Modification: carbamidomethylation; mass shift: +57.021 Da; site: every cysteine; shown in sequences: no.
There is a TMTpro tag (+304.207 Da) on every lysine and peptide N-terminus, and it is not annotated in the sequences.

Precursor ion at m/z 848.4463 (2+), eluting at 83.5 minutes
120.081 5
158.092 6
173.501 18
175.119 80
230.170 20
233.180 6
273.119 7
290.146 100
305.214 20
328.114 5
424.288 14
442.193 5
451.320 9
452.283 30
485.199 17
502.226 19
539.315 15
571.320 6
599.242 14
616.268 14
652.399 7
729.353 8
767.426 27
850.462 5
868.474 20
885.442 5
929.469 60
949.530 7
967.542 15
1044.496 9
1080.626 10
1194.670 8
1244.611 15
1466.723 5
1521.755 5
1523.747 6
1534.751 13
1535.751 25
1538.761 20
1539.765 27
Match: FSLDTVINPDDR (99%)
Elemental formula: C68[13C]7H119N17[15N]2O25
Monoisotopic mass: 1694.8800 Da
Precursor mass error: -1.2 ppm
Backbone bonds with an ion: 10 of 11
Organism: Rattus norvegicus
Precursor neutral mass: 1694.878 Da
Order not shown by the fragments: P9-D10
Interpreted peaks: 175.12 [y1 +R] | 290.15 [y2 +D] | 502.23 [y4 +PD] | 616.27 [y5 +N] | 729.35 [y6 +I] | 929.47 [y8 +TV] | 1044.50 [y9 +D] | 1244.61 [y11 +SL] | 452.28 [b1 +F] | 539.32 [b2 +S] | 652.40 [b3 +L] | 767.43 [b4 +D] | 868.47 [b5 +T] | 967.54 [b6 +V] | 1080.63 [b7 +I] | 1194.67 [b8 +N] | 158.09 [y1-NH3] | 273.12 [y2-NH3] | 485.20 [y4-NH3] | 599.24 [y5-NH3] | 850.46 [b5-H2O] | 949.53 [b6-H2O] | 424.29 [a1] | 328.11 [PDD internal] | 120.08 [Imm-F] | 305.21 [cleaved tag]

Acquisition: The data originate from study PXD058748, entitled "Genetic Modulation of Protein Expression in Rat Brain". Organism(s): Rattus norvegicus. The sample: material: whole brain. Enzyme used for proteolysis: trypsin. The instrument in this experiment was Orbitrap Fusion; ions were fragmented by HCD.